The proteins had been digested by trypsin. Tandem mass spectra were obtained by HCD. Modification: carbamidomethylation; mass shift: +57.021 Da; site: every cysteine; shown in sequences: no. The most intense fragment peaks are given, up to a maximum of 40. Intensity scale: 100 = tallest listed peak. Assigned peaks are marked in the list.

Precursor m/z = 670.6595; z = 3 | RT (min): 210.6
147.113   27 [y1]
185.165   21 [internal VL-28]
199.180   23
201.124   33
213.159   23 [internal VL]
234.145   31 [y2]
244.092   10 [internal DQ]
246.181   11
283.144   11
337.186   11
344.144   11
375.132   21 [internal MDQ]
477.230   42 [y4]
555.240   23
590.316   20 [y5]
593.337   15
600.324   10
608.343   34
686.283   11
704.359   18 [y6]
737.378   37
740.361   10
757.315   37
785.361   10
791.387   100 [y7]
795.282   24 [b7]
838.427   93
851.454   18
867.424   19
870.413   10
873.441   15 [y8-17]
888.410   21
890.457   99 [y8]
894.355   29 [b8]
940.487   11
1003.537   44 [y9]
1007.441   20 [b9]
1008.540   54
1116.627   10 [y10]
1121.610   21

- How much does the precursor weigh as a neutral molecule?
  The expression (m/z − 1.00728) × 3 evaluates to 2008.957 Da.

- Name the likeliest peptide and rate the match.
  MSMDQMAVLLVSNINESK [99%]

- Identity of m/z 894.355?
  m/z 894.355 = b8; the first 8 residues (MSMDQMAV), charge 1+.

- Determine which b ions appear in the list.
  b7, b8 and b9.

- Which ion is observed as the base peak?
  m/z 791.387: y7, the last 7 residues (SNINESK), charge 1+.

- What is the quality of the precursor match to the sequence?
  Expected m/z 670.6617; deviation -3.2 ppm.